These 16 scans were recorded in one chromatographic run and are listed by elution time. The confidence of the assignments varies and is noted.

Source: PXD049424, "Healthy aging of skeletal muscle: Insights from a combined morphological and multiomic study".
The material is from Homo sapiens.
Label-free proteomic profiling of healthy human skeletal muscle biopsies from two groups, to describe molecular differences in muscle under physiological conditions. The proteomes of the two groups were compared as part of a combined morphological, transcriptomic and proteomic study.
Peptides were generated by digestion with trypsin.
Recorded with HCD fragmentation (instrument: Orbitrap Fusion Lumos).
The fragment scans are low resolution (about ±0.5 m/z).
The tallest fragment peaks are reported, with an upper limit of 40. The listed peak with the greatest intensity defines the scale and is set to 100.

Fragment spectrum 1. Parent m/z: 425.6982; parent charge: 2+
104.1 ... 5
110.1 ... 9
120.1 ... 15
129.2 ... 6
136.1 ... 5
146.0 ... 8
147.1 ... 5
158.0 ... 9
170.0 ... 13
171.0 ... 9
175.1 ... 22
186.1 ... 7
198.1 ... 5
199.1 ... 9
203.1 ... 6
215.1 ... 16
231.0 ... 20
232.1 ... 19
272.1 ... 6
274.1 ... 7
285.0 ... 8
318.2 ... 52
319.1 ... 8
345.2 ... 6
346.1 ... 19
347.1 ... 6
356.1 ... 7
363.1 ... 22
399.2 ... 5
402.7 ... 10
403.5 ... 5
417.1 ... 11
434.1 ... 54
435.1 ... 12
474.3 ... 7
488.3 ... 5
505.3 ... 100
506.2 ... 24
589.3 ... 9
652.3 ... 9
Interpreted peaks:
104.1  imm(M)
120.1  imm(F)
158.0  y(1)-NH3
175.1  y(1)
199.1  b(2)
215.1  y(2)-NH3
232.1  y(2)
318.2  a(3)
345.2  y(3)-H2O
346.1  b(3)
363.1  y(3)
399.2  b(4)-H2O
434.1  y(4)
435.1  y(4) 13C
505.3  y(5)
506.2  y(5) 13C
652.3  y(6)
Best candidate: D[Dehydrated]TFAAMGR
Match probability: 60%
Also possible: DT[Dehydrated]FAAMGR (confidence 30%)
Protein match: Myosin regulatory light chain 11 (MYL11, Q96A32)

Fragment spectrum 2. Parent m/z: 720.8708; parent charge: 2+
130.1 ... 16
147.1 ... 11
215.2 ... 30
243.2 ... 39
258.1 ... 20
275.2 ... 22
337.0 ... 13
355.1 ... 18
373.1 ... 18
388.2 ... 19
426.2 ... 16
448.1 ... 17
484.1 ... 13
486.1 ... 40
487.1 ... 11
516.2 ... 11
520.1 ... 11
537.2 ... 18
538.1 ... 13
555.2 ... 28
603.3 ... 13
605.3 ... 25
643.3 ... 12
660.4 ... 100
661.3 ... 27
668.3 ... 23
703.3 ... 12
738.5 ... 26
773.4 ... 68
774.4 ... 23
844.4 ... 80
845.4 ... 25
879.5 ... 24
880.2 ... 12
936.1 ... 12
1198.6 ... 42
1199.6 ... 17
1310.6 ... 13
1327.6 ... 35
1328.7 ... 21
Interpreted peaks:
130.1  y(1)-NH3
147.1  y(1)
215.2  a(2)
243.2  b(2)
258.1  y(2)-NH3
275.2  y(2)
388.2  y(3)
516.2  y(4)
603.3  y(5)
643.3  y(6)-NH3
660.4  y(6)
661.3  y(6) 13C
668.3  b(6)
773.4  y(7)
774.4  y(7) 13C
844.4  y(8)
845.4  y(8) 13C
1198.6  y(11)
1199.6  y(11) 13C
1310.6  y(12)-NH3
1327.6  y(12)
1328.7  y(12) 13C
Best candidate: IED[Dehydrated]EQALGSQLQK
Match probability: 60%
Also possible: IEDE[Dehydrated]QALGSQLQK (confidence 25%)
Protein match: Myosin-7 (MYH7, P12883)

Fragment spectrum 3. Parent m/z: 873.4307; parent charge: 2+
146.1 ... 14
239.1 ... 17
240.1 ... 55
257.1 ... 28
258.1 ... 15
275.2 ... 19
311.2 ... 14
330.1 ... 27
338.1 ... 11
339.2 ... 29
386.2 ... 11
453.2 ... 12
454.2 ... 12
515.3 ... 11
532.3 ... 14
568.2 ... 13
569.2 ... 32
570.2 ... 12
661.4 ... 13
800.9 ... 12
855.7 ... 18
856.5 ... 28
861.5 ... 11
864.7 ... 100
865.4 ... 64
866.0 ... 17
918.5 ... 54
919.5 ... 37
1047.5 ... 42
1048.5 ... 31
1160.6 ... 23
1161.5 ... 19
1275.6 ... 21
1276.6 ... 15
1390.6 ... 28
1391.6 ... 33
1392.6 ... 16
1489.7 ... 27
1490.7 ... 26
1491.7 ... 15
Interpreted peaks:
239.1  b(2)-H2O
240.1  b(2)-NH3
257.1  b(2)
275.2  y(2)
338.1  b(3)-H2O
339.2  b(3)-NH3
386.2  y(3)-H2O
453.2  b(4)-H2O
454.2  b(4)-NH3
515.3  y(4)-NH3 or y(9)-H2O++
532.3  y(4)
568.2  b(5)-H2O
569.2  b(5)-NH3
570.2  b(5)-NH3 13C
661.4  y(5)
861.5  y(7)
864.7  prec-H2O++
865.4  prec-NH3++
918.5  y(8)
919.5  y(8) 13C
1047.5  y(9)
1048.5  y(9) 13C
1160.6  y(10)
1161.5  y(10) 13C
1275.6  y(11)
1276.6  y(11) 13C
1390.6  y(12)
1489.7  y(13)
1490.7  y(13) 13C
Best candidate: QQVDDLEGSLEQEKK
Match probability: 99%
Elemental formula: C72H120N20O30
Residues whose order the peaks leave open: S9-L10, Q12-E13

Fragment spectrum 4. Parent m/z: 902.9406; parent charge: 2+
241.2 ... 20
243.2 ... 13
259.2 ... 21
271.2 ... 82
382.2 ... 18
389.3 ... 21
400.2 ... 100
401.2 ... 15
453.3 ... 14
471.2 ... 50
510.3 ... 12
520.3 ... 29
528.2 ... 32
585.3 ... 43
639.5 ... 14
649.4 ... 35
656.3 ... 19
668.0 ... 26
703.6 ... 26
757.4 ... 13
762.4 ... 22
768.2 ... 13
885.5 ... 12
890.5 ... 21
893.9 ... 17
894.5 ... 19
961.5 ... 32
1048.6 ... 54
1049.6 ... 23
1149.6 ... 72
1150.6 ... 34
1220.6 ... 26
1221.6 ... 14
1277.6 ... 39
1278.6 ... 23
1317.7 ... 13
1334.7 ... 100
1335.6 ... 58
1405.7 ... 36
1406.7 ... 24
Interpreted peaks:
243.2  a(2)
271.2  b(2)
382.2  b(3)-H2O
389.3  y(3)
400.2  b(3)
401.2  b(3) 13C
453.3  b(4)-H2O
471.2  b(4)
510.3  b(5)-H2O
520.3  y(4)
528.2  b(5)
585.3  b(6)
639.5  y(12)++
649.4  y(5)
656.3  b(7)
668.0  y(13)++
703.6  y(14)++
757.4  b(8)
762.4  y(6)
768.2  y(15)++
890.5  y(7)
893.9  prec-H2O++
961.5  y(8)
1048.6  y(9)
1049.6  y(9) 13C
1149.6  y(10)
1150.6  y(10) 13C
1220.6  y(11)
1221.6  y(11) 13C
1277.6  y(12)
1278.6  y(12) 13C
1317.7  y(13)-NH3
1334.7  y(13)
1335.6  y(13) 13C
1405.7  y(14)
1406.7  y(14) 13C
Best candidate: [Formyl]-LEEAGGATSAQIEMNKK
Match probability: 90%
Elemental formula: C74H125N21O29S
Residues whose order the peaks leave open: L1-E2, N15-K17

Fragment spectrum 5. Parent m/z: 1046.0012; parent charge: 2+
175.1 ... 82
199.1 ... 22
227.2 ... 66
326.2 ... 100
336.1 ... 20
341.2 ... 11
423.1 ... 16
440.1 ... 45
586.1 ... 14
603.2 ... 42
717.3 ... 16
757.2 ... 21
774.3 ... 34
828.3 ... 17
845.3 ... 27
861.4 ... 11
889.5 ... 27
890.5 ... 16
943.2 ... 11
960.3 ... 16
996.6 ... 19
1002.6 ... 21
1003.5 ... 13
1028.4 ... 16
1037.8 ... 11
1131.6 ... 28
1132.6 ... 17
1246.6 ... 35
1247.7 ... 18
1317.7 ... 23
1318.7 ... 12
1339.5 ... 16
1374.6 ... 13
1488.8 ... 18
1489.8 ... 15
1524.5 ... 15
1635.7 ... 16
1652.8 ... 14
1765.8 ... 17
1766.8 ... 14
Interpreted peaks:
175.1  y(1)
199.1  a(2)
227.2  b(2)
326.2  b(3) or y(2)
423.1  y(3)-NH3
440.1  y(3)
586.1  y(4)-NH3
603.2  y(4)
717.3  y(5)
757.2  y(6)-NH3
774.3  y(6)
828.3  y(7)-NH3
845.3  y(7)
861.4  a(8)
889.5  b(8)
890.5  b(8) 13C
943.2  y(8)-NH3
960.3  y(8)
1002.6  b(9)
1003.5  b(9) 13C
1037.8  prec-NH3++
1131.6  b(10)
1132.6  b(10) 13C
1246.6  b(11)
1247.7  b(11) 13C
1317.7  b(12)
1318.7  b(12) 13C
1339.5  y(11)
1374.6  b(13)
1488.8  b(14)
1489.8  b(14) 13C
1524.5  y(13)
1635.7  y(14)-NH3
1652.8  y(14)
1765.8  y(15) or b(16)
Best candidate: ILVIQNAHLEDAGNYNC[Trioxidation]R
Match probability: 70%

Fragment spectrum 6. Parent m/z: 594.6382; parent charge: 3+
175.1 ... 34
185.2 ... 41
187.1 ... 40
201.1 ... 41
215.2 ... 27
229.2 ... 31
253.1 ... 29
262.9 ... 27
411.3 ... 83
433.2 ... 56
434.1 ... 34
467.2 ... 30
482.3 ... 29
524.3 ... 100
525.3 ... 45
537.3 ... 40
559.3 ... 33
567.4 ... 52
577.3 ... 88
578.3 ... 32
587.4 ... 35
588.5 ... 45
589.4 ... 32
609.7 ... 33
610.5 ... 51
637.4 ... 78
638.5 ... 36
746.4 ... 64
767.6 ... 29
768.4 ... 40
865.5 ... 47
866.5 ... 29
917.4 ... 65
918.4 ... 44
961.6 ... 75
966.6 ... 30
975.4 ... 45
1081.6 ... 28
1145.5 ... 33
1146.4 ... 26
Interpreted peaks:
175.1  y(1)
262.9  y(4)++
411.3  y(3)
433.2  y(7)++
524.3  y(4)
525.3  y(4) 13C
609.7  y(10)++
637.4  y(5)
638.5  y(5) 13C
767.6  y(13)++
768.4  y(6)
865.5  y(7)
866.5  y(7) 13C
917.4  b(8)
918.4  b(8) 13C
966.6  y(8)
1081.6  y(9)
1145.5  b(10)
1146.4  b(10) 13C
Best candidate: [Formyl]-GYTTIHDTPMLLHVR
Match probability: 85%
Elemental formula: C79H124N22O23S
Protein match: Nebulin (NEB, P20929)
Residues whose order the peaks leave open: G1-Y2, T3-I5, H13-V14

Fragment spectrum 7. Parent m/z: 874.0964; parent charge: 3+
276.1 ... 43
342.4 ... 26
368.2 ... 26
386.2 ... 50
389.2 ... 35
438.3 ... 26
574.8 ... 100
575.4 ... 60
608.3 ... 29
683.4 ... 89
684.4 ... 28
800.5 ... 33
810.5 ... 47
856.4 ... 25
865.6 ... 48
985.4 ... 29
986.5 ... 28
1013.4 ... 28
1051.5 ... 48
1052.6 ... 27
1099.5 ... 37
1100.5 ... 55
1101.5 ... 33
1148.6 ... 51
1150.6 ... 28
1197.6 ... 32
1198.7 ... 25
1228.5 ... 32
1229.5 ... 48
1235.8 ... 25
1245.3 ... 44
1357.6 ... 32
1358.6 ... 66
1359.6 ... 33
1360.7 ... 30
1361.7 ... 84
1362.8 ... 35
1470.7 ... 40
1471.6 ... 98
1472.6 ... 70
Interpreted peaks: none made
Best candidate: unassigned

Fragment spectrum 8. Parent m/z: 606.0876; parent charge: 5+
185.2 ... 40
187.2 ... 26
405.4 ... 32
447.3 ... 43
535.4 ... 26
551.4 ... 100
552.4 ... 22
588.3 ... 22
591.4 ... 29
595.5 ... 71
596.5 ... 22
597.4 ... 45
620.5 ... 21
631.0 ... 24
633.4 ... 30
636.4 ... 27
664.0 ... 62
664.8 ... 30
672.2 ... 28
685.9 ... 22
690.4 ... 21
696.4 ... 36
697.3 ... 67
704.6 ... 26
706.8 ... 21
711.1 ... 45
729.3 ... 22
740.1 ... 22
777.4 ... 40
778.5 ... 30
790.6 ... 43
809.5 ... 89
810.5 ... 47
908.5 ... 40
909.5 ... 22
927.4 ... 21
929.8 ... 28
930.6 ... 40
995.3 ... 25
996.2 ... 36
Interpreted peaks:
185.2  a(2)
405.4  b(7)++
535.4  y(4)
595.5  b(5)
596.5  b(5) 13C
631.0  y(10)++
636.4  y(5)
704.6  y(11)++
740.1  y(12)++ or y(16)+++
790.6  y(13)++
809.5  b(7)
908.5  b(8)
909.5  b(8) 13C
Best candidate: LVRPEVDVMC[Glutathione]TAFHDNEETFLKK
Match probability: 90%
Elemental formula: C130H204N34O43S3
Protein match: Albumin (ALB, P02768)
Residues whose order the peaks leave open: L1-E5, V6-D7, M9-C10, T11-A12, H14-E18, F20-K23

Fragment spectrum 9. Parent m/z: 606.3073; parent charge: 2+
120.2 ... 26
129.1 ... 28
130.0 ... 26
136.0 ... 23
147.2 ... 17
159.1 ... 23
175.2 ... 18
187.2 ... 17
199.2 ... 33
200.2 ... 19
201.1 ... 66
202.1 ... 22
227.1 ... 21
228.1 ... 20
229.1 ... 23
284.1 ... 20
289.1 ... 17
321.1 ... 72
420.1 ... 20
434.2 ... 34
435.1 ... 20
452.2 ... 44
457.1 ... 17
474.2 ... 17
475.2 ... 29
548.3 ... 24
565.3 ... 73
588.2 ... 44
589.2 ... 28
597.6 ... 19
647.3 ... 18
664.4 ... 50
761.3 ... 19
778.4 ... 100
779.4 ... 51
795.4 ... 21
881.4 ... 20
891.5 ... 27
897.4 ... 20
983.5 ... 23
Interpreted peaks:
136.0  imm(Y)
175.2  y(1)
289.1  y(2)
321.1  b(2)
434.2  b(3)
452.2  y(3)
548.3  b(4) or y(4)-NH3
565.3  y(4)
597.6  prec-H2O++
647.3  b(5)
664.4  y(5)
778.4  y(6)
779.4  y(6) 13C
891.5  y(7)
Best candidate: [Formyl]-YEINVLYNR
Match probability: 90%
Elemental formula: C55H82N14O17
Protein match: Troponin T, slow skeletal muscle (TNNT1, P13805)
Residues whose order the peaks leave open: Y1-E2

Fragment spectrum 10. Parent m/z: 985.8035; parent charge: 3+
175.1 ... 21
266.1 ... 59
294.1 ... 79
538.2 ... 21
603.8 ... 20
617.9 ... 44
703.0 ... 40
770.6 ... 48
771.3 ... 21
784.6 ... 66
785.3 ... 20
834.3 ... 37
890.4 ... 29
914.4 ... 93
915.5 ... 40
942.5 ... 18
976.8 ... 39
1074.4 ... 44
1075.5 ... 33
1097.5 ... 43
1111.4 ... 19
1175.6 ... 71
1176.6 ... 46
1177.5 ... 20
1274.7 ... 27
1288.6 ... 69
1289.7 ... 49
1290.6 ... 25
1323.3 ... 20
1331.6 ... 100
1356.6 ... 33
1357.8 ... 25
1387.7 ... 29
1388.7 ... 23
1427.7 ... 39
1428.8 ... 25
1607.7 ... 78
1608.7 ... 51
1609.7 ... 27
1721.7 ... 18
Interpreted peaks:
175.1  y(1)
538.2  y(10)++ or b(4)-NH3
834.3  b(13)++
890.4  b(14)++
914.4  y(9)
915.5  y(9) 13C
1074.4  y(10)
1075.5  y(10) 13C
1175.6  y(11)
1176.6  y(11) 13C
1288.6  y(12)
1289.7  y(12) 13C
Best candidate: DYEFMWNPHLGYILTC[Carbamidomethyl]PSNLGTGLR via the M+1 peak
Match probability: 30%
Also possible: DYEFMWNPHLGYILTC[Carbamidomethyl]PSN[Deamidated]LGTGLR (confidence 20%); DYEFMWN[Deamidated]PHLGYILTC[Carbamidomethyl]PSNLGTGLR (confidence 5%)

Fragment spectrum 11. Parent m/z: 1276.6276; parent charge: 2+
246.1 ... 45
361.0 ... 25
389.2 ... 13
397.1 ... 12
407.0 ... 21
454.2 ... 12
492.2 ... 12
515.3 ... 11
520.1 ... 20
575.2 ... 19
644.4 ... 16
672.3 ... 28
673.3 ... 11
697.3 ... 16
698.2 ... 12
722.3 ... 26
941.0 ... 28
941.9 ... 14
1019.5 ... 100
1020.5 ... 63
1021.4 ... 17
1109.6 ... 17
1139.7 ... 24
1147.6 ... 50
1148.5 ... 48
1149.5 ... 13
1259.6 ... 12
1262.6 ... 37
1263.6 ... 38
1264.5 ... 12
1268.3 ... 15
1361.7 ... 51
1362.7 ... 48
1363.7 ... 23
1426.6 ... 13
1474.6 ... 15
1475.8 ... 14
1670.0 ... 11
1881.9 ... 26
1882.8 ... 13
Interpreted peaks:
246.1  y(2)
361.0  y(3)
515.3  a(6)
575.2  y(5)
644.4  a(7)
672.3  b(7)
673.3  b(7) 13C
722.3  y(6)
941.0  y(17)++
1019.5  y(9)
1020.5  y(9) 13C
1147.6  y(10)
1262.6  y(11)
1361.7  y(12)
1362.7  y(12) 13C
1474.6  y(13)
1475.8  y(13) 13C
Best candidate: AFGPGLEPTGC[Trioxidation]IVDKPAEFTIDAR
Match probability: 35%

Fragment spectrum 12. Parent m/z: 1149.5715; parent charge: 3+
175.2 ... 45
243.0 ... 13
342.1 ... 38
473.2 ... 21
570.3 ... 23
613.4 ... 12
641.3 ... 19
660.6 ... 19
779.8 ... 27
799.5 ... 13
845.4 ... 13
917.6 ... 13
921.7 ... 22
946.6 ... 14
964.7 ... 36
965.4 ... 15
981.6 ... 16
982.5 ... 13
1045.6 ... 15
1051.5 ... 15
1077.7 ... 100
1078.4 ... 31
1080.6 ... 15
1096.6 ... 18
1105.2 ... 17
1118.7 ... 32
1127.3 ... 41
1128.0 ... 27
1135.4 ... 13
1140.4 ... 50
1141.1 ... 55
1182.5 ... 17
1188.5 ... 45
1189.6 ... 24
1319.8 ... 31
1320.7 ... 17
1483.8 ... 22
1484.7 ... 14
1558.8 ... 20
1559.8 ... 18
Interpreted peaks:
243.0  b(2)
342.1  b(3)
473.2  b(4) or y(4)
570.3  y(5)
660.6  y(11)++
779.8  y(14)++
799.5  y(7)
921.7  y(17)++
1105.2  y(21)-H2O++
1319.8  y(11)
1320.7  y(11) 13C
1558.8  y(14)
1559.8  y(14) 13C
Best candidate: [Formyl]-DVVMTDTSLTEEQAGPGEPAAPYFITKPVVQK
Match probability: 35%

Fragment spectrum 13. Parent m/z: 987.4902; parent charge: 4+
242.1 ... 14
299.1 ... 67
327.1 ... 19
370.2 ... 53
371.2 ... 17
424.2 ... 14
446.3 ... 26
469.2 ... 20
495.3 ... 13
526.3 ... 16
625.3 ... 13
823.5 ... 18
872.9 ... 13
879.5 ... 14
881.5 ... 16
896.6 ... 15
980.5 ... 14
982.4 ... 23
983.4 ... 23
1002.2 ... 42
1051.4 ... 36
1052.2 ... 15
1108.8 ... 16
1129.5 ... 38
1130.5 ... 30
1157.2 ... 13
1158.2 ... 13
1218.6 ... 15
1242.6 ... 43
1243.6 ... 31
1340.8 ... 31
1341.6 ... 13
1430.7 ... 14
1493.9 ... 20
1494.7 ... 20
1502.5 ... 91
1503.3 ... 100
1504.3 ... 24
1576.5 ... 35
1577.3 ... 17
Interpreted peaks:
299.1  b(3)
370.2  b(4)
371.2  b(4) 13C
446.3  y(4)
469.2  b(5)
526.3  b(6)
625.3  b(7)
982.4  y(9)
1051.4  y(28)+++
1129.5  y(10)
1130.5  y(10) 13C
1242.6  y(11)
1243.6  y(11) 13C
1340.8  y(24)++
1503.3  y(27)++
1576.5  y(28)++
Best candidate: GLQAVGVGIFPNLGLVNHDCWPNCTVIFNNGNHEAVK
Match probability: 90%
Elemental formula: C176H268N50O50S2
Protein match: Histone-lysine N-methyltransferase SMYD1 (SMYD1, Q8NB12)
Residues whose order the peaks leave open: G1-Q3, G8-I9, P11-L13, G14-V26, N29-H33, E34-K37

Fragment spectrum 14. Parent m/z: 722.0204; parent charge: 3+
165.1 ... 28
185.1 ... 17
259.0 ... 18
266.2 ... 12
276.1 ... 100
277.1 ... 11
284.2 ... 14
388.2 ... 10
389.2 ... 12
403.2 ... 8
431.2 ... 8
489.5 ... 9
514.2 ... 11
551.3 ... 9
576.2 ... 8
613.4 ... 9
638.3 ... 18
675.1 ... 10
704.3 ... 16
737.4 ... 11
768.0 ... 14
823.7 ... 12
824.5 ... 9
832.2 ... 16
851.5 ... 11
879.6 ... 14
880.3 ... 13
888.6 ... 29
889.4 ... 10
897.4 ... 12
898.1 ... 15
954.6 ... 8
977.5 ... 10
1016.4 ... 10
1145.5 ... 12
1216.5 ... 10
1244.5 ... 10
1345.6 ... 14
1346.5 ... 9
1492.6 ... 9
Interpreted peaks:
259.0  b(2)-NH3
276.1  b(2)
388.2  y(3)
389.2  b(3)
551.3  y(4)
638.3  y(5)
737.4  y(6)
888.6  y(13)++
1145.5  y(7)
1244.5  y(8)
1345.6  y(9)
1346.5  y(9) 13C
1492.6  y(10)
Best candidate: FQIPSVFTVC[Glutathione]VSYLQK
Match probability: 90%
Elemental formula: C98H150N22O29S2
Protein match: Kelch-like protein 41 (KLHL41, O60662)
Residues whose order the peaks leave open: F1-Q2, P4-V6, L14-K16

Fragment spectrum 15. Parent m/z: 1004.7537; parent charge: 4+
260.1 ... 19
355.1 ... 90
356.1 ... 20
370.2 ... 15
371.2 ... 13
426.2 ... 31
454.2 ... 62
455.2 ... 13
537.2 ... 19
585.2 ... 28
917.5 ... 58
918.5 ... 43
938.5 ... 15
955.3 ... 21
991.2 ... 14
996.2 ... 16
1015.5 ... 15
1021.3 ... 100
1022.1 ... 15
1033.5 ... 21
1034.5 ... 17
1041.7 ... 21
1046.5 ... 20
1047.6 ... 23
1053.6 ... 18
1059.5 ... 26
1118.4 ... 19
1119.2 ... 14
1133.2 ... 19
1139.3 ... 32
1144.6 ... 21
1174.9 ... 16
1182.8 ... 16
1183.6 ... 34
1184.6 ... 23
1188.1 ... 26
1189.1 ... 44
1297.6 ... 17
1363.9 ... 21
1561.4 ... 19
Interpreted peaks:
260.1  y(2)
355.1  b(3)-H2O
454.2  b(4)-H2O
537.2  y(4)
585.2  b(5)-H2O
917.5  y(8)
918.5  y(8) 13C
996.2  y(17)++
1021.3  y(26)+++
1046.5  y(9)
1053.6  y(18)++
1118.4  y(19)++
1174.9  y(20)++
1183.6  y(10)
1184.6  y(10) 13C
Best candidate: EDQVMQQN[Ammonia-loss]PPKFDKIEDMAMLTFLHEPAVLYNLK
Match probability: 15%
Also possible: EDQVMQ[Ammonia-loss]QNPPKFDKIEDMAMLTFLHEPAVLYNLK (confidence 10%); EDQVMQQ[Ammonia-loss]NPPKFDKIEDMAMLTFLHEPAVLYNLK (confidence 10%)

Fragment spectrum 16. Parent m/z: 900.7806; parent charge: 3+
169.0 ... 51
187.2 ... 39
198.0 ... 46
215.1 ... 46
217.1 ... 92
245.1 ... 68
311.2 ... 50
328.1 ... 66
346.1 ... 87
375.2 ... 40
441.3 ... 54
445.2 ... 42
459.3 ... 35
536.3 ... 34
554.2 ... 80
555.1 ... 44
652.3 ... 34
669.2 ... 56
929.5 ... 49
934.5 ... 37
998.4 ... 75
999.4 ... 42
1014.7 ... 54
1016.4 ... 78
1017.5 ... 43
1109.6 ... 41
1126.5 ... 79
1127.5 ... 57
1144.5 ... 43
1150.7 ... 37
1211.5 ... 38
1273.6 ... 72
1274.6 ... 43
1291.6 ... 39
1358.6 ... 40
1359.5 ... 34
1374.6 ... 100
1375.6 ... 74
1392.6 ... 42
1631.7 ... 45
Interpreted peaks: none made
Best candidate: not identified